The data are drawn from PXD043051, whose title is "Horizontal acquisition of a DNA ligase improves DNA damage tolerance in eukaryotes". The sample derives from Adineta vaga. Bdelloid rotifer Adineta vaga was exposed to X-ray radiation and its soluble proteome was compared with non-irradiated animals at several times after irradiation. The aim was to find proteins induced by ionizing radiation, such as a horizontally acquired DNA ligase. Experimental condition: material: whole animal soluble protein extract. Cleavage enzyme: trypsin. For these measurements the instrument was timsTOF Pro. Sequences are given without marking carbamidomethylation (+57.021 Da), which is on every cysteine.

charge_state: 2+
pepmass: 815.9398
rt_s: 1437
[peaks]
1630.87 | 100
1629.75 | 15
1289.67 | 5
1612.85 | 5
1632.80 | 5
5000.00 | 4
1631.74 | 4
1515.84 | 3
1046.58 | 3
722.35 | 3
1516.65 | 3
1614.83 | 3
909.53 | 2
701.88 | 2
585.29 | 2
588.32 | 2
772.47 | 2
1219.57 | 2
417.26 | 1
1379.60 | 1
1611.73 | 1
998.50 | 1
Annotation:
ion	m/z
p	1630.87
y10	1289.67
y12	1515.84
y8	1046.58
b6	722.35
y7	909.53
y11^2+	701.88
b5	585.29
y9^2+	588.32
y6	772.47
y3	417.26
Leading candidate: DLINEHHELINKR
Reliability: very high, 99%
Mods: none
Chemical formula: C70H115N23O22
Calculated monoisotopic mass: 1629.8587 Da
Precursor mass error: +3.9 ppm
Matched intensity: 74%
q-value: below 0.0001
Order not fixed by the main ion series: E8-I10, N11-R13